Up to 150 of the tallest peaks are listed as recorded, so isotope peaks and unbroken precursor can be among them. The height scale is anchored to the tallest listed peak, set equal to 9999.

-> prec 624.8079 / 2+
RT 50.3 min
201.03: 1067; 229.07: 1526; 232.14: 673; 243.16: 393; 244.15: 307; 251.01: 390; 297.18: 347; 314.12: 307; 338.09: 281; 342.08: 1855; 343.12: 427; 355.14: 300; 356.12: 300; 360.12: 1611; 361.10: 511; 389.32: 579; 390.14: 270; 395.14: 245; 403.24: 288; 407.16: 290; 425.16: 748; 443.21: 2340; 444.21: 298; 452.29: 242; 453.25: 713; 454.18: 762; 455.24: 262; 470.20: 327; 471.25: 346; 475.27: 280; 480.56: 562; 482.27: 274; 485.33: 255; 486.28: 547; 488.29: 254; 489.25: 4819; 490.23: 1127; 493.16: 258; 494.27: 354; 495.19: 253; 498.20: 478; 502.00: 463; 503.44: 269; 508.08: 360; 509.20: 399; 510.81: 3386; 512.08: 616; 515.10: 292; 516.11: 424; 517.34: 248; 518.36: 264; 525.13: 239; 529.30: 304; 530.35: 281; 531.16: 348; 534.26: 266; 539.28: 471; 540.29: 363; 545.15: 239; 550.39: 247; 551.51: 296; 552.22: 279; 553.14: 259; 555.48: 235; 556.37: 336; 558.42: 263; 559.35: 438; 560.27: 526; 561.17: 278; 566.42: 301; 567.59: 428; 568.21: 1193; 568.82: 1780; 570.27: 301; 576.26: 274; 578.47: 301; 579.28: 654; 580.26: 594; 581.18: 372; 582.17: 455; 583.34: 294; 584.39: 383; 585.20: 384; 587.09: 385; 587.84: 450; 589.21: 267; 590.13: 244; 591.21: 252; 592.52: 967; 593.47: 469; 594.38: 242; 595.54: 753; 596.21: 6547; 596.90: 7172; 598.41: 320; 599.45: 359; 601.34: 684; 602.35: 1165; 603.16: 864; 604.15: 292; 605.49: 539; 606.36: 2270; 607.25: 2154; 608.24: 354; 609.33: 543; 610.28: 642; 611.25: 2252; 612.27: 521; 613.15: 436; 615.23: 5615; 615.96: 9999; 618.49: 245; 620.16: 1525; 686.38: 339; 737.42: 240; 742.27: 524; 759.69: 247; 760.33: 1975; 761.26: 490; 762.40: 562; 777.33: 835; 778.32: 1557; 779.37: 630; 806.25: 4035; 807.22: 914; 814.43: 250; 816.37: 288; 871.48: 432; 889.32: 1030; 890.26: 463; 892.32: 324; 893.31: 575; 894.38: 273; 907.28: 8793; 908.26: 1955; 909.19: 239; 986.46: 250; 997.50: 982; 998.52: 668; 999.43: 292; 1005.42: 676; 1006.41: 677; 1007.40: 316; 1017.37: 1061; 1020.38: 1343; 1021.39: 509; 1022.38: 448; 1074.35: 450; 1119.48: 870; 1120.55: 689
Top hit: DLITWMEQGR
Est. probability: 99%
Alternatives: nothing close
Modified residues: none | Chemical formula: C54H85N15O17S | Calculated mass: 1247.5969 Da | Intensity explained: 44% | Bond coverage: 8 of 9 | Observed mass: 1247.601 Da | Termini: one end was not made by the enzyme | Stretches of unproven order: D1-L2
Peak labels: a2 (201.03) | b2 (229.07) | y2 (232.14) | a3 (314.12) | b3 (342.08) | y3 (360.12) | y3 isotope (361.10) | b4-H2O (425.16) | b4 (443.21) | b4 isotope (444.21) | y4 (489.25) | y4 isotope (490.23) | y8++ (510.81) | b5-H2O (611.25) | b5-H2O isotope (612.27) | parent-H2O++ (615.96) | y5 (620.16) | b6-H2O (742.27) | b6 (760.33) | b6 isotope (761.26) | y6 (806.25) | y6 isotope (807.22) | b7 (889.32) | y7 (907.28) | y7 isotope (908.26) | b8 (1017.37) | y8 (1020.38) | y8 isotope (1021.39) | b9 (1074.35)

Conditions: Synthetic tryptic peptide pools, 1 h LC gradient, Orbitrap Fusion Lumos, DDA with HCD, ion trap CID, ETD fragmentation methods. Sample conditions: run type: standard; material: synthetic tryptic peptide pool. The fragmentation method was CID. The fragment scans are low resolution (about ±0.5 m/z). Material: synthetic peptides.